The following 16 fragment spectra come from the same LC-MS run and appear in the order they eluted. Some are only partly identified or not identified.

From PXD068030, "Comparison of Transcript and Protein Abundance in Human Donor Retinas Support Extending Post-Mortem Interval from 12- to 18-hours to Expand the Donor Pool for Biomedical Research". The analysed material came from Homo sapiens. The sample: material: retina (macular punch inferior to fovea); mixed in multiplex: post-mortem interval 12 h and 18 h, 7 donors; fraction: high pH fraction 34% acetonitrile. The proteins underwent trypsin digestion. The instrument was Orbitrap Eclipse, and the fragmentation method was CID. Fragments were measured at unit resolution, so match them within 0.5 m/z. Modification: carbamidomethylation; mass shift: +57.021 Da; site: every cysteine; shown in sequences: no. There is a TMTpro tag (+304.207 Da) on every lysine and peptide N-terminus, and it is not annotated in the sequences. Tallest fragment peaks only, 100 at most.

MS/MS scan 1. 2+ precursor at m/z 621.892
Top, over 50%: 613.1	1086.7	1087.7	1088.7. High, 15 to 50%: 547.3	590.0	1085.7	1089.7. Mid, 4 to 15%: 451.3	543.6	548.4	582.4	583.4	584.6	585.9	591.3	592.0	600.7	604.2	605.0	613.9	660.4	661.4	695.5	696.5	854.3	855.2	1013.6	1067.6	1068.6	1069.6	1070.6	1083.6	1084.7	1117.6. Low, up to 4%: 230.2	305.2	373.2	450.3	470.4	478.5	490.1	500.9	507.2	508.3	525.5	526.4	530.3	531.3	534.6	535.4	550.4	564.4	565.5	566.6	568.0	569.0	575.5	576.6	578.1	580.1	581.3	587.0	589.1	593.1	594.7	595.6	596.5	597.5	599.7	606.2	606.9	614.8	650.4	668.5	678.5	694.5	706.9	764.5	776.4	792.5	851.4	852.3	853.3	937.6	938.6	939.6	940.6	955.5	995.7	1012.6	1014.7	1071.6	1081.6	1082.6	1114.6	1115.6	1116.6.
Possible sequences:
#1 EILPPTLR (prob. 0.60)
Interpreted peaks: b2 (547.3); b2+i (548.4); y5 (583.4); p-H2O(2+) (613.1); b3 (660.4); b3+i (661.4); y6 (696.5); b7 (1068.6); b7+i (1069.6)

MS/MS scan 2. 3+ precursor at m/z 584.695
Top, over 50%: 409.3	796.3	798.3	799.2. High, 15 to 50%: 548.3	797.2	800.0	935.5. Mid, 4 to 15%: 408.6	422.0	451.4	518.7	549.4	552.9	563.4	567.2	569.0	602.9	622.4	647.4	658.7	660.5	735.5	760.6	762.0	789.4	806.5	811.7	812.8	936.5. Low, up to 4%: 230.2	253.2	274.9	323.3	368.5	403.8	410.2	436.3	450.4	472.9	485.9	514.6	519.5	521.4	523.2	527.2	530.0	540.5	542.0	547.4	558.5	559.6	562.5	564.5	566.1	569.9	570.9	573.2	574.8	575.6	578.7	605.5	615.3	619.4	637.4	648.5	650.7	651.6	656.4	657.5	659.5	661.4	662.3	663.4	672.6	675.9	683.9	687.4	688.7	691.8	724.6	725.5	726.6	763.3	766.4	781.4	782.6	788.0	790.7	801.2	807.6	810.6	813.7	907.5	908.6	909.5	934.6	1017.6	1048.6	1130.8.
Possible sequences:
#1 MSVLAEIRPK (prob. 0.99)
Chemical formula: C66[13C]14H140N16[15N]4O20S
Bond coverage: 7 of 9
Peptide ends: one end was not made by the enzyme
Interpreted peaks: y4(2+) (409.3); b1 (436.3); y1 (451.4); y2 (548.3); y2+i (549.4); b8(2+) (602.9); b3 (622.4); b9(2+) (651.6); b4 (735.5); b5 (806.5); b5+i (807.6); b6 (935.5); b6+i (936.5)

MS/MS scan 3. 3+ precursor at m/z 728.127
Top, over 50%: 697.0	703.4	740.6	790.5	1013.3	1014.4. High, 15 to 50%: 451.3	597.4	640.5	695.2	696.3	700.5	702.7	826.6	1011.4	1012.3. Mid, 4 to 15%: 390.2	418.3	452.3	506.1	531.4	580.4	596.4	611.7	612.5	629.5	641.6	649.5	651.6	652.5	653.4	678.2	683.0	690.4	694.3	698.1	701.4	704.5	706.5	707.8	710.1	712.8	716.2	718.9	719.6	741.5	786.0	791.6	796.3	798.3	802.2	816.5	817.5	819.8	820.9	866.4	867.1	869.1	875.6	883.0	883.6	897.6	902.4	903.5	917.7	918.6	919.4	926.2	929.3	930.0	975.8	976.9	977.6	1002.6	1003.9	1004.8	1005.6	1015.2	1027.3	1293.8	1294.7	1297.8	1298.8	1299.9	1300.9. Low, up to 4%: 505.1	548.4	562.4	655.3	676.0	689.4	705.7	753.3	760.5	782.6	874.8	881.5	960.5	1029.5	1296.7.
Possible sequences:
#1 LIGN(deam)SLGKPLEK (prob. 0.98)
Chemical formula: C81[13C]21H175N17[15N]6O27
Bond coverage: 6 of 11
Interpreted peaks: b1 (418.3); y1 (451.3); b2 (531.4); y2-H2O (562.4); y2 (580.4); y6(2+) (640.5); y7(2+) or b8(2+) (697.0); b4 (703.4); b4+i (704.5); y8(2+) (740.6); y4 or b5 (790.5); b10(2+) (802.2); y10(2+) (826.6); y11(2+) (883.0)

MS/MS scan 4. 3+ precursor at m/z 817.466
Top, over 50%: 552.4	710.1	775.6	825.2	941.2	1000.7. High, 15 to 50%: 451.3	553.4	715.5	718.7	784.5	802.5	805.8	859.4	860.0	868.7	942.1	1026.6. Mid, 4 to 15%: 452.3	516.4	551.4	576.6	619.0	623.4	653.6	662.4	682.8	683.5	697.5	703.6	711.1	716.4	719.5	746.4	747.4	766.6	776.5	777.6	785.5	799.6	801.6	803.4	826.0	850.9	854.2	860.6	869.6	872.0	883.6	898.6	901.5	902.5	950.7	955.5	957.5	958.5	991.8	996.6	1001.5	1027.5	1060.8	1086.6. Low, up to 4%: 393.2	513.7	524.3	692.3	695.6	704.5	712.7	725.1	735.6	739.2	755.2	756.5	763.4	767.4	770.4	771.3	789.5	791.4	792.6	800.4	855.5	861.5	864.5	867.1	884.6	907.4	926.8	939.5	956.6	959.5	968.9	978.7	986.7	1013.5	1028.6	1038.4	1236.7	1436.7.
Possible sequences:
#1 STNYGQAPLSLLVSYTK (prob. 0.99)
Chemical formula: C99[13C]14H182N22[15N]4O33
Bond coverage: 10 of 16
Peptide ends: one end was not made by the enzyme
Interpreted peaks: y1 (451.3); y1+i (452.3); y2 (552.4); y2+i (553.4); b9(2+) (619.0); b10-H2O(2+) (653.6); y3-H2O (697.5); b11-H2O(2+) (710.1); y3 (715.5); y3+i (716.4); b11(2+) (718.7); b4 (770.4); b12(2+) (775.6); y4-H2O (784.5); y4 (802.5); y4+i (803.4); b13(2+) (825.2); b14-H2O(2+) (859.4); b14(2+) (868.7); y5 (901.5); y5+i (902.5); b15-H2O(2+) (941.2); b6 (955.5); b6+i (956.6); y6-H2O (996.6); b16(2+) (1000.7); b7 (1026.6); b7+i (1027.5); b9 (1236.7); b11 (1436.7)

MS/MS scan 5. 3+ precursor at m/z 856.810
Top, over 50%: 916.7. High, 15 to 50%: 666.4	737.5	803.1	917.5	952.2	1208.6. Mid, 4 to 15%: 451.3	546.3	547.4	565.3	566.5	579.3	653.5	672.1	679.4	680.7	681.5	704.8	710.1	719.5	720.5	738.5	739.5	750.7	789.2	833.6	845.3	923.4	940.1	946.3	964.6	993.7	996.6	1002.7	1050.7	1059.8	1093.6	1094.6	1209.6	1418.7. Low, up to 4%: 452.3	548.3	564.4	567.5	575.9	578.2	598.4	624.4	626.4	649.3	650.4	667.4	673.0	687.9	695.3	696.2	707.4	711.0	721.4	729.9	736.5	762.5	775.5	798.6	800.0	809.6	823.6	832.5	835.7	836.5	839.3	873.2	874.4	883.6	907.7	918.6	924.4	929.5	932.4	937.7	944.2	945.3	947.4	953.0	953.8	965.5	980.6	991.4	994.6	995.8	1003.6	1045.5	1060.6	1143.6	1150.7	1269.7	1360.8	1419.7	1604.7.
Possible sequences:
#1 GGPYPFGIDPIWNIATNK (prob. 0.99)
Chemical formula: C109[13C]14H184N24[15N]4O31
Bond coverage: 11 of 17
Peptide ends: one end was not made by the enzyme
Interpreted peaks: y1 (451.3); y1+i (452.3); y2 (565.3); y3-NH3 (649.3); y3 (666.4); y3+i (667.4); b4 (679.4); y9(2+) (680.7); y4-H2O (719.5); y4 (737.5); b12(2+) (803.1); y12(2+) (823.6); b14(2+) (916.7); b6 (923.4); b6+i (924.4); b15(2+) (952.2); y6 (964.6); y6+i (965.5); b7 (980.6); b16(2+) (1002.7); b8 (1093.6); b8+i (1094.6); y7 (1150.7); b9 (1208.6); b9+i (1209.6); y9 (1360.8); b11 (1418.7); b11+i (1419.7)

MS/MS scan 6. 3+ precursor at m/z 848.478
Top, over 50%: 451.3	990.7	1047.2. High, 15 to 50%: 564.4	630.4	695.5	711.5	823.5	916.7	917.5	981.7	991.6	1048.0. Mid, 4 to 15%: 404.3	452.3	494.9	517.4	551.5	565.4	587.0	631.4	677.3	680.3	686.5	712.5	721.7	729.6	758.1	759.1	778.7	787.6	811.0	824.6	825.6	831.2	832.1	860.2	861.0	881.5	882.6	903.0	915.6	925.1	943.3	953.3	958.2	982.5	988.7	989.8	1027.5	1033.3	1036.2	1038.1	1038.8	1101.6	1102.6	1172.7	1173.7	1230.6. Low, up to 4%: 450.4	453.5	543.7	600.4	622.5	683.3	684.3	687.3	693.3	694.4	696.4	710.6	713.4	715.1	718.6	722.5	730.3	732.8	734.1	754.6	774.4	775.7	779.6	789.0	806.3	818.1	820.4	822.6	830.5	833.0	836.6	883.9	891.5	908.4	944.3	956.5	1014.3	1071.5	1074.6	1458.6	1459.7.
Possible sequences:
#1 VILPNFLAN(deam)GGDGFQMIK (prob. 0.95)
Chemical formula: C105[13C]14H189N23[15N]4O31S
Bond coverage: 12 of 17
Interpreted peaks: b1 (404.3); y1 (451.3); y1+i (452.3); b6(2+) (494.9); b2 (517.4); y2 (564.4); y2+i (565.4); b3 (630.4); b3+i (631.4); y10(2+) (686.5); y3 (695.5); y3+i (696.4); b13(2+) (787.6); y4 (823.5); y4+i (824.6); b14(2+) (861.0); b16-H2O(2+) (981.7); b6 (988.7); b16(2+) (990.7); y6 (1027.5); b17(2+) (1047.2); b7 (1101.6); b7+i (1102.6); b8 (1172.7); b8+i (1173.7)

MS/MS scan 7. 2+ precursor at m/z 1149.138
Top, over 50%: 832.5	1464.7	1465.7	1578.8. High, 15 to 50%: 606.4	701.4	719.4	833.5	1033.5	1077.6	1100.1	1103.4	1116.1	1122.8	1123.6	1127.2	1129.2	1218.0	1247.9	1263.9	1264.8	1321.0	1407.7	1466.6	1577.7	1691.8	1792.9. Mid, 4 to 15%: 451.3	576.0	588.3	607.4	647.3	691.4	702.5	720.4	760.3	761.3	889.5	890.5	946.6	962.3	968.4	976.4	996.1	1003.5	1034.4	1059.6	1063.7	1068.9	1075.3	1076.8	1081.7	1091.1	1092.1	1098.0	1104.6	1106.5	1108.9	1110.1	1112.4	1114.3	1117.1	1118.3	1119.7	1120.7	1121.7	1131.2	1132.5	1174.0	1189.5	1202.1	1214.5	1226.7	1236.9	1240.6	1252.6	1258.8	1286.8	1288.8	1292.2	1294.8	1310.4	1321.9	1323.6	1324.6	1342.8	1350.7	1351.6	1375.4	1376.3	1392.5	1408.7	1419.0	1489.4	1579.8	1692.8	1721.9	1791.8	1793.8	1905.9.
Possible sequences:
#1 SITIIGGGFLGSELACALGR as its M+1 isotope (prob. 0.99)
Chemical formula: C95[13C]7H171N25[15N]2O30S
Bond coverage: 11 of 19
Interpreted peaks: b3-H2O (588.3); b3 (606.4); b3+i (607.4); y6 (647.3); a4 (691.4); b4-H2O (701.4); b4-H2O+i (702.5); b4 (719.4); b4+i (720.4); y7 (760.3); b5 (832.5); b5+i (833.5); b6 (889.5); b6+i (890.5); b7 (946.6); y9 (976.4); b8 (1003.5); y10 (1033.5); y10+i (1034.4); b9-H2O (1132.5); y13 (1350.7); y13+i (1351.6); y14 (1407.7); y14+i (1408.7); y15 (1464.7); y16 (1577.7); y18 (1791.8)

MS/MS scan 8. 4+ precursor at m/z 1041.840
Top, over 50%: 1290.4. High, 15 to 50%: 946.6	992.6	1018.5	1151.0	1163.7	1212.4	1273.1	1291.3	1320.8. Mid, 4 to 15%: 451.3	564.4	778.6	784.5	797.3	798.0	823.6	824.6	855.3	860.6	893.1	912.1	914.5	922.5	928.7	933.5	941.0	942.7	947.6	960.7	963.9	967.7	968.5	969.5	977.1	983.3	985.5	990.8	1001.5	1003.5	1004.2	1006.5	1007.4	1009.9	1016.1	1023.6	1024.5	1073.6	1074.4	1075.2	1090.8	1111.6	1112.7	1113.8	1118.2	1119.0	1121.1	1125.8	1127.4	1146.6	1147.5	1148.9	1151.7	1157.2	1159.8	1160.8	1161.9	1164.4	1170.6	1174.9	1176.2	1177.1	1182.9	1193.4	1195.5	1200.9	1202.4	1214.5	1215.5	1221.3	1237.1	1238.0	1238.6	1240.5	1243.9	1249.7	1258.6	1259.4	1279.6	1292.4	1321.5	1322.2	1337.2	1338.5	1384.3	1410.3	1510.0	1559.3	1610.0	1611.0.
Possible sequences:
#1 LLLADEN(deam)GHVGGLNLLAAGAM(ox)AGVPAASLVTPADVIK (prob. 0.40)
#2 LLLADENGHVGGLN(deam)LLAAGAM(ox)AGVPAASLVTPADVIK (prob. 0.20)
These differ only in where the modification sits.
Interpreted peaks (best match): y1 (451.3); y2 (564.4); y4 (778.6); b13(2+) (798.0); y6 (946.6); y6+i (947.6); b17(2+) (1003.5); y18(2+) (1016.1); b7 (1074.4); b7+i (1075.2); y8 (1146.6); y33(3+) (1151.0); b23(2+) or a9 (1240.5); b24(2+) (1290.4); b29(2+) (1510.0); b30(2+) (1559.3); b31(2+) (1610.0)

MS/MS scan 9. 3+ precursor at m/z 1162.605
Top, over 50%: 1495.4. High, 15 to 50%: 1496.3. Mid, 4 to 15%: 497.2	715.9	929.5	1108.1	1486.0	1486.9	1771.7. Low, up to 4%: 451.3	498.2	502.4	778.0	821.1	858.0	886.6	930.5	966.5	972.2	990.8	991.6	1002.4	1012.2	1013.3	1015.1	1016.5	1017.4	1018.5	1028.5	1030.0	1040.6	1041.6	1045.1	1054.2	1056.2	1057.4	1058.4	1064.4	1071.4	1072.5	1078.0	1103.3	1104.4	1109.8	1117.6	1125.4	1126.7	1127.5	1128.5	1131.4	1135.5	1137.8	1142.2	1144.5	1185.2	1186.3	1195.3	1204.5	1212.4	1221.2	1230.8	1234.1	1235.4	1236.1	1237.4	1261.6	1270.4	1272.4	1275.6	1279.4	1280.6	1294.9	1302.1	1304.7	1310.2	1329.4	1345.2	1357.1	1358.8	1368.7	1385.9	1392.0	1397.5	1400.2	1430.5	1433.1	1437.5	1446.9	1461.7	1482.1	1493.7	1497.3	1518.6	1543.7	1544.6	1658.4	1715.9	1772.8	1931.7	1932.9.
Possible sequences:
#1 M(ox)FMSELSGNIIDICPVGALTSKPYAF (prob. 0.60)
#2 MFM(ox)SELSGNIIDICPVGALTSKPYAF (prob. 0.40)
These differ only in where the modification sits.
Interpreted peaks (best match): y4 (497.2); y4+i (498.2); y12(2+) (778.0); b13(2+) (886.6); y5 (929.5); y5+i (930.5); b14(2+) (966.5); y15(2+) (972.2); b16(2+) (1064.4); y8 (1230.8); b21(2+) (1279.4); y10 (1358.8); b22(2+) (1495.4); b11 (1543.7); b11+i (1544.6); b13 (1771.7); b13+i (1772.8)

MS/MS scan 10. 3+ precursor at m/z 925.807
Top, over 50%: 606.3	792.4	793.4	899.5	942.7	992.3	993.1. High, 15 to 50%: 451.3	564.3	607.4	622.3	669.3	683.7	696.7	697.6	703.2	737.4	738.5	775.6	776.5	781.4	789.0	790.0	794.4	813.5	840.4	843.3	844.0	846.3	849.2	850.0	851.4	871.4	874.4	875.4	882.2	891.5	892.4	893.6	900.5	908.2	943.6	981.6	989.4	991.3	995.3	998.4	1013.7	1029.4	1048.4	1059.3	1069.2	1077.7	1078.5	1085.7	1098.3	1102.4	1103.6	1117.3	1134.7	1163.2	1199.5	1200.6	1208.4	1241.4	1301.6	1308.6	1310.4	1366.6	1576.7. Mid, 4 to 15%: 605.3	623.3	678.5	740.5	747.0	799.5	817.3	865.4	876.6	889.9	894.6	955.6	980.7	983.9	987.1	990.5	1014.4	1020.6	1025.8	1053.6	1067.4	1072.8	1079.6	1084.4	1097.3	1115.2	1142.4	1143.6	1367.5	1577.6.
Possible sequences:
#1 GPFPPVWNPITYLDHN(deam)NFWR (prob. 0.90)
#2 GPFPPVWNPITYLDHNN(deam)FWR (prob. 0.05)
These differ only in where the modification sits.
Chemical formula: C128[13C]7H184N30[15N]2O32
Bond coverage: 12 of 19
Interpreted peaks (best match): y4-NH3 (605.3); b3 (606.3); b3+i (607.4); y4 (622.3); y4+i (623.3); y10(2+) (683.7); y5 (737.4); y11(2+) (740.5); y12(2+) (789.0); y6 (874.4); y6+i (875.4); b6 (899.5); b6+i (900.5); b14-H2O(2+) (942.7); y7 (989.4); y7+i (990.5); b16(2+) (1077.7); y8-H2O (1084.4); y17(2+) (1085.7); y8 (1102.4); b17(2+) (1134.7); b8 (1199.5); b8+i (1200.6); b19(2+) (1301.6); y10 (1366.6); y10+i (1367.5); y12 (1576.7); y12+i (1577.6)

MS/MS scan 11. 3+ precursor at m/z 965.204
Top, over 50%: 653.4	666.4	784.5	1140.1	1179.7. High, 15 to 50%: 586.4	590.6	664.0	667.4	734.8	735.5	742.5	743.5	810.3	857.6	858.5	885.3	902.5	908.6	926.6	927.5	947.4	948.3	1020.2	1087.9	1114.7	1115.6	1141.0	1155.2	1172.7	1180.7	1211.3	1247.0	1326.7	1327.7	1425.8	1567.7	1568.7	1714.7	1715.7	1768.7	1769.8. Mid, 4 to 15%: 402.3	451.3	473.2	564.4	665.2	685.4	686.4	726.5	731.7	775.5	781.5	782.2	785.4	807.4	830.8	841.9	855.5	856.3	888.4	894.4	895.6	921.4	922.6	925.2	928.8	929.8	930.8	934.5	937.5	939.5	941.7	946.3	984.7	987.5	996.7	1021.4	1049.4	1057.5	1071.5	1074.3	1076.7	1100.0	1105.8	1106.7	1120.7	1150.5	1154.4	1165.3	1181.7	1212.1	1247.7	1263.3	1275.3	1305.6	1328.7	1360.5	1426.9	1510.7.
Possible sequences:
#1 TFIPGQGN(deam)NAYVFPGVALGVIAGGIR (prob. 0.75)
#2 TFIPGQGNN(deam)AYVFPGVALGVIAGGIR (prob. 0.20)
These differ only in where the modification sits.
Interpreted peaks (best match): y4 (402.3); y5 (473.2); y6 (586.4); y13(2+) (590.6); b10(2+) (653.4); y14(2+) (664.0); b3 (666.4); b3+i (667.4); y7 (685.4); y8 (742.5); y8+i (743.5); b12(2+) (784.5); y9 (855.5); y10 (926.6); y10+i (927.5); b16(2+) (984.7); b7-H2O (987.5); b17(2+) (1020.2); b18(2+) (1076.7); y23(2+) (1114.7); y13 (1179.7); y13+i (1180.7); b21(2+) (1211.3); b22(2+) (1247.0); b23(2+) (1275.3); b10 (1305.6); y14 (1326.7); y15 (1425.8); y15+i (1426.9); b12 (1567.7); b12+i (1568.7); b13 (1714.7); b13+i (1715.7)

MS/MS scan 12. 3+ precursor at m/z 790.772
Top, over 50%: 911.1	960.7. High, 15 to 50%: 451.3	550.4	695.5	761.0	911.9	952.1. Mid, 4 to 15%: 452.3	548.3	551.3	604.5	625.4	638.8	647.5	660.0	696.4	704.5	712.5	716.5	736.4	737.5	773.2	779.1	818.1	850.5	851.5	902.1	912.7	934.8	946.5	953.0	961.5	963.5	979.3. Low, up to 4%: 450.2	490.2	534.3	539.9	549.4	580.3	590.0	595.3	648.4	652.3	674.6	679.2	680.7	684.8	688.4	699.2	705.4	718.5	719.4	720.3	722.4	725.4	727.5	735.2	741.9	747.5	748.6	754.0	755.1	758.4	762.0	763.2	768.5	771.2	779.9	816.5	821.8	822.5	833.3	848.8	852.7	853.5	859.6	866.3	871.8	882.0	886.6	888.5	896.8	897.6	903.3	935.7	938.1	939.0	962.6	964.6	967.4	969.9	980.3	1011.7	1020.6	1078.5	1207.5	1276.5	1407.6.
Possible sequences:
#1 AASN(deam)CGIVESILNWVK (prob. 0.85)
Chemical formula: C93[13C]14H174N22[15N]4O31S
Bond coverage: 6 of 15
Interpreted peaks: y1 (451.3); y1+i (452.3); y2 (550.4); y2+i (551.3); b11-H2O(2+) (695.5); y3 (736.4); y3+i (737.5); b12(2+) (761.0); y4 (850.5); y4+i (851.5); b14(2+) (911.1); y5-NH3 (946.5); b15(2+) (960.7); y5 (963.5); y5+i (964.6); b8 (1078.5)

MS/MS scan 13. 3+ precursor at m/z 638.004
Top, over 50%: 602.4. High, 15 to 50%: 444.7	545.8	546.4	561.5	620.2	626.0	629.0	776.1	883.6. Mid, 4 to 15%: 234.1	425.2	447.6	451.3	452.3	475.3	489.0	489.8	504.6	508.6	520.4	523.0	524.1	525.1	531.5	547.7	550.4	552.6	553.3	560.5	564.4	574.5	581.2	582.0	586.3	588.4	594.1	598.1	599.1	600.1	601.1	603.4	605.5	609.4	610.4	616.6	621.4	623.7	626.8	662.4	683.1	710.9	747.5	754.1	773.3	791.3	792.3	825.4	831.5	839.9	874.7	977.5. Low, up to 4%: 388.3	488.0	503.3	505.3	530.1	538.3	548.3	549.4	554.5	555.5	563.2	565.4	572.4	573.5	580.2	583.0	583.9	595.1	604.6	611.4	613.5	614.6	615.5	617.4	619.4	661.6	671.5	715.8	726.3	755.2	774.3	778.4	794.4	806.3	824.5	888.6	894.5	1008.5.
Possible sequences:
#1 VVMLFNIENWQSQ (prob. 0.90)
Chemical formula: C81[13C]7H135N19[15N]2O24S
Bond coverage: 10 of 12
Peptide ends: one end was not made by the enzyme
Interpreted peaks: y2 (234.1); b2 (503.3); y4 (548.3); b7(2+) (561.5); b8(2+) (626.0); y5 (662.4); b4 (747.5); b10(2+) (776.1); y6 (791.3); y6+i (792.3); b12(2+) (883.6); b5 (894.5); b6 (1008.5)

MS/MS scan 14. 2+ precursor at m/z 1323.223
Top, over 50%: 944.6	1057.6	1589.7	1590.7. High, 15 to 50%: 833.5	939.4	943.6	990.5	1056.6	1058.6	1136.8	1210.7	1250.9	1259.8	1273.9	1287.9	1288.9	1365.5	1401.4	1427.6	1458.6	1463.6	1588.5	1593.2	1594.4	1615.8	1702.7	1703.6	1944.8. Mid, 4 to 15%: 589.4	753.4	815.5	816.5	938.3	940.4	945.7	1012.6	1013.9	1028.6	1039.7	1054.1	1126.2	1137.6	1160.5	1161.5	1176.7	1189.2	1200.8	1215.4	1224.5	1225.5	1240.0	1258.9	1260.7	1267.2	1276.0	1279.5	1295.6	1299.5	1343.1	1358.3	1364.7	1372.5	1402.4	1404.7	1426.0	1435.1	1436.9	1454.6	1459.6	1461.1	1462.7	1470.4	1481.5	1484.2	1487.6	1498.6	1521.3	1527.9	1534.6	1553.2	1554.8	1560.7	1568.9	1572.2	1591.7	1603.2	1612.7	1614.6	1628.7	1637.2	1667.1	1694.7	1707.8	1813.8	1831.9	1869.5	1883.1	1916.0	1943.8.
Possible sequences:
#1 VANLLQIPQYFDLEIYSTGR as its M+1 isotope (prob. 0.55)
Interpreted peaks: b3 (589.4); b5 (815.5); y8 (938.3); b6 (943.6); a7 or y17(2+) (1028.6); b7 (1056.6); b8-NH3 (1136.8); b8-NH3+i (1137.6); y13 (1588.5)

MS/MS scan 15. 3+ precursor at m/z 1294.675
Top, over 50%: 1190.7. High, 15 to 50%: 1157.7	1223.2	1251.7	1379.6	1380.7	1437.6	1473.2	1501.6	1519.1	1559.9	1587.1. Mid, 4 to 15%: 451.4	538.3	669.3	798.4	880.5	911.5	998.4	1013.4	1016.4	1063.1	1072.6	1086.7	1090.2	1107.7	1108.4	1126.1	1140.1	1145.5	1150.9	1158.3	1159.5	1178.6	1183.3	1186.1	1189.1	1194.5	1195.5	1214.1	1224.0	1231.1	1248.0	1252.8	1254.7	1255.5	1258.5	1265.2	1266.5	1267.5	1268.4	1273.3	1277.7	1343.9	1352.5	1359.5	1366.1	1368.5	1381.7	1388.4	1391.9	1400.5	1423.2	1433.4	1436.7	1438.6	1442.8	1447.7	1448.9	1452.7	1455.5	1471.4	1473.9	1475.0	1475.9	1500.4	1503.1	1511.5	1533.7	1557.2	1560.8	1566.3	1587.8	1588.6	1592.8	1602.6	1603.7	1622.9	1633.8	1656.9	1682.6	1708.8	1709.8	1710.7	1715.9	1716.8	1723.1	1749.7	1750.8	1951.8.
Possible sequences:
#1 TAIAMGM(ox)AQALGPDTPFTAIAGSEIFSLEMSK as its M+1 isotope (prob. 0.50)
#2 TAIAM(ox)GMAQALGPDTPFTAIAGSEIFSLEMSK as its M+1 isotope (prob. 0.50)
These differ only in where the modification sits.
Interpreted peaks (best match): y1 (451.4); y2 (538.3); y3 (669.3); y4 (798.4); y5 (911.5); y6 (998.4); b20(2+) (1140.1); y7 (1145.5); b9 (1195.5); y20(2+) (1223.2); y21(2+) (1251.7); y8 (1258.5); b10 (1266.5); b11 (1379.6); b11+i (1380.7); b12 (1436.7); b13 (1533.7); y12 (1602.6); y12+i (1603.7); b15 (1749.7); b15+i (1750.8)

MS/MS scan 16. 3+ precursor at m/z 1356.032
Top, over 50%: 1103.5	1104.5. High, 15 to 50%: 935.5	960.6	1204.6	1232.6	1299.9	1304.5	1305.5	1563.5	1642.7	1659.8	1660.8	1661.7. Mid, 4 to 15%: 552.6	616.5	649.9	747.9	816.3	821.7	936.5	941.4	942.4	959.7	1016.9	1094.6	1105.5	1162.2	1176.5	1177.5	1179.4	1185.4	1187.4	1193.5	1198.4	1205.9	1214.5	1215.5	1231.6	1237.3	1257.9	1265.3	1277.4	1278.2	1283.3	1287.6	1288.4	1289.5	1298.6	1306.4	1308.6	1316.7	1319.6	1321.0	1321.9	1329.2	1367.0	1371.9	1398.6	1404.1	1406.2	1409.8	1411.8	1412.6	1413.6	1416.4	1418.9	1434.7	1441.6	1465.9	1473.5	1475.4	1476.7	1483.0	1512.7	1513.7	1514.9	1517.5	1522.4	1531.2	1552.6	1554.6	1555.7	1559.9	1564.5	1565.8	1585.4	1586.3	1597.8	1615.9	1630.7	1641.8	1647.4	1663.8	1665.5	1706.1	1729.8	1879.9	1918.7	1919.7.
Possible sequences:
#1 LGSN(deam)TYPFLLTFPDYLPCSVMLQPAPQDSGK (prob. 0.80)
Interpreted peaks: y9(2+) (616.5); y6 (935.5); y6+i (936.5); b6 (941.4); y15(2+) (959.7); y8 (1103.5); y8+i (1104.5); b8 (1185.4); y19(2+) (1204.6); y9 (1231.6); b9 (1298.6); b10 (1411.8); b10+i (1412.6); b11 (1512.7); b11+i (1513.7); y24(2+) (1514.9); y25(2+) (1563.5); b12-H2O (1641.8); b12 (1659.8)